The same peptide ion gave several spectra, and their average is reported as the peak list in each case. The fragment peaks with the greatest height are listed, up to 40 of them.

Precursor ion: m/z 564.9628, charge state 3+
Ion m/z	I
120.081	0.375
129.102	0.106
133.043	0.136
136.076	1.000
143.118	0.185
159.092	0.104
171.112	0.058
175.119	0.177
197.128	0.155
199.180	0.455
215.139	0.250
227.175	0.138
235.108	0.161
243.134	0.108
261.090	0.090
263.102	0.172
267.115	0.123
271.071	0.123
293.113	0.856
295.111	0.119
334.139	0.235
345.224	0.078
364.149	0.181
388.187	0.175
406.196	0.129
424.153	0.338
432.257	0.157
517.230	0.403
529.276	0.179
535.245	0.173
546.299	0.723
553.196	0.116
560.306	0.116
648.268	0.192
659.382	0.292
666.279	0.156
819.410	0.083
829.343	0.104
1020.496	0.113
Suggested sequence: IIDFALSNC(+57.02)INSGIR 99%
Modified residues: carbamidomethylation on C9 | Molecular formula: C73H121N21O23S | Matched intensity: 37%
Annotation: 120.081 imm(F), 133.043 imm(C(cam)), 175.119 y1+, 199.180 a2+, 227.175 b2+, 334.139 int DFA, 345.224 y3+, 432.257 y4+, 529.276 y5-NH3+, 546.299 y5+, 560.306 b5+, 659.382 y6+, 819.410 y7+, 1020.496 y9+

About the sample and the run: Taxon: Escherichia coli. MS2 fragmentation method: HCD.